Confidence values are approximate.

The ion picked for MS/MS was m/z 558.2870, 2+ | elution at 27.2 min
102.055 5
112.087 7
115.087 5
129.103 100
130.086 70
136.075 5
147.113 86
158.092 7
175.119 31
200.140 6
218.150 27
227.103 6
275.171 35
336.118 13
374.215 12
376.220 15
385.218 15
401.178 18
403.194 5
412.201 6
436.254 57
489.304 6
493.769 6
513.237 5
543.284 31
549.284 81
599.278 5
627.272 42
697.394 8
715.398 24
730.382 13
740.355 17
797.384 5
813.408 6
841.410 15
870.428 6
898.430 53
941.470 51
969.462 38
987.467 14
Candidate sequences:
- (ac)-SDRPELTGAK - 90%
PTMs: acetylation on the N-terminus | Molecular formula: C46H78N14O18 | Taxon: Homo sapiens | Order not shown by the fragments: P4-E5
Peak assignments: {"a1": 102.06, "immonium R-NH3": 112.09, "y1-H2O": 129.10, "y1-NH3": 130.09, "y1": 147.11, "y2-H2O": 200.14, "y2": 218.15, "int. PE": 227.10, "y3": 275.17, "y4": 376.22, "b3": 401.18, "b7-H2O++": 412.20, "y8++": 436.25, "y5": 489.30, "y9++": 493.77, "prec-H2O++": 549.28, "a5": 599.28, "b5": 627.27, "y7-H2O": 697.39, "y7": 715.40, "b6": 740.36, "a7": 813.41, "b7": 841.41, "a8": 870.43, "b8": 898.43, "a9": 941.47, "b9": 969.46}

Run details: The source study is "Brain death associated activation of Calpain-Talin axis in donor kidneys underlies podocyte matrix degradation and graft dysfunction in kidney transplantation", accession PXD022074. The material is from Homo sapiens. Experimental condition: run type: fraction series; material: kidney cortex biopsy, pooled; fraction: gel slice 17. Digestion was done with trypsin. The mass spectrometer was Q Exactive HF.